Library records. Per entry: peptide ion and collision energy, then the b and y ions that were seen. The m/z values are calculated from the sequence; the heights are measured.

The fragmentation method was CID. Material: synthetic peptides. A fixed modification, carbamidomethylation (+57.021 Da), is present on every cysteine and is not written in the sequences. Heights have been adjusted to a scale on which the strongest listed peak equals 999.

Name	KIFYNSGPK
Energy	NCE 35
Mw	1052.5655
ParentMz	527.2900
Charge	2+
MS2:
242.186 / 64 (b2)
244.166 / 14 (y2)
301.187 / 15 (y3)
333.166 / 1 (y6++)
333.684 / 1 (b5++)
377.200 / 3 (b6++)
388.219 / 27 (y4)
389.255 / 34 (b3)
406.701 / 8 (y7++)
454.237 / 5 (b8++)
463.243 / 20 (y8++)
502.262 / 58 (y5)
552.318 / 12 (b4)
665.325 / 186 (y6)
666.361 / 76 (b5)
753.393 / 6 (b6)
810.414 / 23 (b7)
812.394 / 999 (y7)
907.467 / 10 (b8)
925.478 / 542 (y8)

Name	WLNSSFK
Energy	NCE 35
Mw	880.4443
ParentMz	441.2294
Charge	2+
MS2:
147.113 / 30 (y1)
294.181 / 29 (y2)
300.171 / 301 (b2)
348.190 / 4 (y6++)
381.213 / 23 (y3)
414.214 / 37 (b3)
468.245 / 76 (y4)
501.246 / 8 (b4)
582.288 / 999 (y5)
588.278 / 6 (b5)
695.372 / 182 (y6)
735.346 / 23 (b6)

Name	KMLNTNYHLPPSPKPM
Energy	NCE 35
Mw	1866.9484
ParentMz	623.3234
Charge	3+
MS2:
187.117 / 5 (b3++)
244.138 / 6 (b4++)
247.111 / 179 (y2)
260.143 / 8 (b2)
280.149 / 42 (y5++)
328.675 / 42 (y6++)
373.227 / 10 (b3)
375.206 / 14 (y3)
377.202 / 918 (y7++)
433.215 / 8 (b7++)
433.744 / 23 (y8++)
472.259 / 60 (y4)
487.270 / 17 (b4)
501.745 / 464 (b8++)
502.273 / 237 (y9++)
558.287 / 994 (b9++)
559.291 / 158 (y5)
583.805 / 12 (y10++)
588.317 / 48 (b5)
606.813 / 128 (b10++)
640.826 / 6 (y11++)
655.340 / 11 (b11++)
656.344 / 154 (y6)
691.350 / 30 (y12++)
698.856 / 59 (b12++)
702.360 / 29 (b6)
747.382 / 20 (b13++)
748.372 / 37 (y13++)
753.396 / 999 (y7)
804.914 / 110 (y14++)
811.430 / 660 (b14++)
859.956 / 35 (b15++)
865.424 / 65 (b7)
866.480 / 97 (y8)
870.434 / 400 (y15++)
1002.483 / 69 (b8)
1003.539 / 64 (y9)
1115.567 / 437 (b9)
1166.603 / 2 (y10)
1212.619 / 4 (b10)
1381.693 / 1 (y12)
1396.704 / 7 (b12)
1493.757 / 5 (b13)
1495.736 / 1 (y13)

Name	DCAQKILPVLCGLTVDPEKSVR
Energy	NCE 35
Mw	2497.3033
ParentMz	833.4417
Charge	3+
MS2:
245.161 / 1 (y4++)
274.187 / 10 (y2)
276.065 / 37 (b2)
302.131 / 1 (b5++)
347.102 / 38 (b3)
358.208 / 142 (y6++)
358.673 / 142 (b6++)
361.219 / 43 (y3)
415.722 / 29 (y7++)
463.742 / 12 (b8++)
465.256 / 29 (y8++)
475.161 / 67 (b4)
489.314 / 148 (y4)
513.276 / 32 (b9++)
515.780 / 63 (y9++)
569.818 / 17 (b10++)
572.322 / 36 (y10++)
600.833 / 77 (y11++)
603.255 / 35 (b5)
618.357 / 31 (y5)
649.833 / 28 (b11++)
678.344 / 66 (b12++)
680.848 / 122 (y12++)
715.410 / 999 (y6)
716.340 / 441 (b6)
734.886 / 9 (b13++)
737.390 / 123 (y13++)
785.410 / 50 (b14++)
786.924 / 26 (y14++)
835.451 / 61 (y15++)
891.993 / 216 (y16++)
892.458 / 269 (b16++)
926.476 / 18 (b8)
929.505 / 234 (y8)
940.984 / 12 (b17++)
948.535 / 464 (y17++)
1012.582 / 335 (y18++)
1025.545 / 134 (b9)
1030.553 / 352 (y9)
1069.553 / 17 (b19++)
1076.612 / 86 (y19++)
1112.130 / 47 (y20++)
1113.069 / 69 (b20++)
1138.629 / 116 (b10)
1143.637 / 53 (y10)
1200.658 / 142 (y11)
1298.660 / 29 (b11)
1355.681 / 38 (b12)
1360.689 / 65 (y12)
1468.765 / 28 (b13)
1473.773 / 20 (y13)
1569.813 / 3 (b14)
1572.841 / 3 (y14)
1668.881 / 9 (b15)
1669.894 / 18 (y15)
1783.908 / 35 (b16)

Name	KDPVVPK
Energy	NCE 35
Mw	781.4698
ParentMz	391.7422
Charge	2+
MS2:
147.113 / 235 (y1)
244.129 / 435 (b2)
244.166 / 435 (y2)
270.163 / 129 (b5++)
270.181 / 129 (y5++)
318.689 / 128 (b6++)
327.695 / 129 (y6++)
341.182 / 177 (b3)
343.234 / 264 (y3)
440.250 / 152 (b4)
442.302 / 92 (y4)
539.319 / 999 (b5)
539.355 / 999 (y5)
636.372 / 153 (b6)
654.382 / 409 (y6)